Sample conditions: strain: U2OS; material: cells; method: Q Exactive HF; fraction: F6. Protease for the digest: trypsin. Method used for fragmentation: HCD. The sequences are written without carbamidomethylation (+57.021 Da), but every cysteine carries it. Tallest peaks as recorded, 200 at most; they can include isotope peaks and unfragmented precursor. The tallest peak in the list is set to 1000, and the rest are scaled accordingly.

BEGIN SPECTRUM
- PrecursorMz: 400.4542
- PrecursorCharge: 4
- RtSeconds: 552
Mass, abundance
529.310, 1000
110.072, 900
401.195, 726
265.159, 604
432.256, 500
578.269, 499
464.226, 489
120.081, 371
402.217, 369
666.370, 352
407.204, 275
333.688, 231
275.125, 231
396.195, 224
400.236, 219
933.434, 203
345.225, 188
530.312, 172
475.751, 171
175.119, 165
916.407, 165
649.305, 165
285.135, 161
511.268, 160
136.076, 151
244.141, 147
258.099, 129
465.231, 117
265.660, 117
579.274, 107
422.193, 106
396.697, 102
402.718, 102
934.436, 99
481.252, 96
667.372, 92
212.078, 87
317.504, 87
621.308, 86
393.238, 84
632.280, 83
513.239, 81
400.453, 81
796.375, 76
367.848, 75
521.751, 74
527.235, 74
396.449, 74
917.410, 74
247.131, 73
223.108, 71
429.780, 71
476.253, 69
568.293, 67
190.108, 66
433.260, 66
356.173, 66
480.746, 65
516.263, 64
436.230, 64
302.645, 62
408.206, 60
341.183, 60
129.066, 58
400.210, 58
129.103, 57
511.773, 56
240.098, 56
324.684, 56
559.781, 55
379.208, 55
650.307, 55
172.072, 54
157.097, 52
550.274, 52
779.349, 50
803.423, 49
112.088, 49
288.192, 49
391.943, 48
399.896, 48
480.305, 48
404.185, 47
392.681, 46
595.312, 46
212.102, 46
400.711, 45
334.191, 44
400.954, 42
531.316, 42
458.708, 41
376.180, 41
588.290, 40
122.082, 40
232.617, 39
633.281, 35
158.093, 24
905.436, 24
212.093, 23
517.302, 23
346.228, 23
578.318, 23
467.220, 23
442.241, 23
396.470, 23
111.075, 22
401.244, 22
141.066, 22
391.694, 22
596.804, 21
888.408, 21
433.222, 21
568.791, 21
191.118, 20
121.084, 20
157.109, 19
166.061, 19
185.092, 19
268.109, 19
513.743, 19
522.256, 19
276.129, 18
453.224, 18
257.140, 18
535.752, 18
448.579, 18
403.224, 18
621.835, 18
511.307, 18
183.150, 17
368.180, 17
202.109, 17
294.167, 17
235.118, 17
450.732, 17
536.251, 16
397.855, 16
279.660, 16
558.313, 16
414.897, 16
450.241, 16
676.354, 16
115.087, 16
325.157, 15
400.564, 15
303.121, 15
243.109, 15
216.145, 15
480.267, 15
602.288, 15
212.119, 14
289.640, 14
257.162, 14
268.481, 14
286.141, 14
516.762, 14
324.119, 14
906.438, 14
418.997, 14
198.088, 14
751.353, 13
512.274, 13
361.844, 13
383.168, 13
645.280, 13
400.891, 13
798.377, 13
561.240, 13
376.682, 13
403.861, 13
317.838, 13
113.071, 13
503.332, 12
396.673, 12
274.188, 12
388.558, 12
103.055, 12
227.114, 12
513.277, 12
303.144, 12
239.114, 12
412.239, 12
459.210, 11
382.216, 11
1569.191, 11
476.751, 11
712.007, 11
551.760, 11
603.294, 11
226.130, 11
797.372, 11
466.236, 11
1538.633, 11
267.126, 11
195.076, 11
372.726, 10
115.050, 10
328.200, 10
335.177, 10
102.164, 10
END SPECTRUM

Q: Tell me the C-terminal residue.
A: R (arginine).

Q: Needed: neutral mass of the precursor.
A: First m/z − 1.00728, then × 4: 1597.788 Da.

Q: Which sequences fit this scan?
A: RSYGNAFHHPSAVR (prob. 99%)

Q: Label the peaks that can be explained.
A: 110.072: imm H, 111.075: imm H iso1, 112.088: imm R-NH3, 120.081: imm F, 121.084: imm F iso1, 136.076: imm Y, 157.097: PS-CO internal, 157.109: y1-H2O, 158.093: y1-NH3, 172.072: GN internal, 175.119: y1, 185.092: PS internal, 216.145: a2, 226.130: b2-H2O, 227.114: b2-NH3, 232.617: b4++, 235.118: HP internal, 243.109: GNA internal, 244.141: b2, 247.131: HH-CO internal, 257.140: FH-CO internal, 257.162: y2-NH3, 265.159: y5++, 265.660: y5++ iso1, 268.481: y7+++, 274.188: y2, 275.125: HH internal, 276.129: HH internal iso1, 285.135: FH internal, 286.141: FH internal iso1, 289.640: b5++, 317.504: y8+++, 317.838: y8+++ iso1, 324.684: y6-H2O++, 325.157: b6++, 328.200: y3-NH3, 333.688: y6++, 334.191: y6++ iso1, 341.183: y9+++, 345.225: y3, 346.228: y3 iso1, 356.173: AFH internal, 379.208: a3, 396.195: precursor-NH3++++, 396.449: precursor-NH3++++ iso1, 396.697: precursor-NH3++++ iso2, 400.453: precursor++++, 402.217: y7++, 402.718: y7++ iso1, 403.224: y7++ iso2, 407.204: b3, 408.206: b3 iso1, 422.193: FHH internal, 432.256: y4, 433.260: y4 iso1, 436.230: a4, 458.708: b8-NH3++, 459.210: HHPS internal, 464.226: b4, 465.231: b4 iso1, 466.236: b4 iso2, 467.220: b8++, 475.751: y8++, 476.253: y8++ iso1, 476.751: y8++ iso2, 511.268: y9++, 511.773: y9++ iso1, 512.274: y9++ iso2, 527.235: b9-NH3++, 529.310: y5, 530.312: y5 iso1, 531.316: y5 iso2, 535.752: b9++, 536.251: b9++ iso1, 550.274: a5, 559.781: y10-NH3++, 561.240: b5-NH3, 568.293: y10++, 568.791: y10++ iso1, 578.269: b5, 579.274: b5 iso1, 588.290: y11-NH3++, 596.804: y11++, 621.308: a6, 632.280: b6-NH3, 633.281: b6-NH3 iso1, 649.305: b6, 650.307: b6 iso1, 666.370: y6, 667.372: y6 iso1, 779.349: b7-NH3, 796.375: b7, 797.372: b7 iso1, 803.423: y7, 905.436: a8, 906.438: a8 iso1, 916.407: b8-NH3, 917.410: b8-NH3 iso1, 933.434: b8, 934.436: b8 iso1

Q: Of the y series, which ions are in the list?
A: y1, y2, y3, y4, y5, y6, y7, y8, y9, y10 and y11.

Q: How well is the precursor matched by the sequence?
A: +0.9 ppm, based on a calculated m/z of 400.4538.

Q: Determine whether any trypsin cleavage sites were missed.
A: The peptide has 1, after R1.

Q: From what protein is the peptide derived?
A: Forkhead box protein N2 (FOXN2, P32314), residues 272 to 285.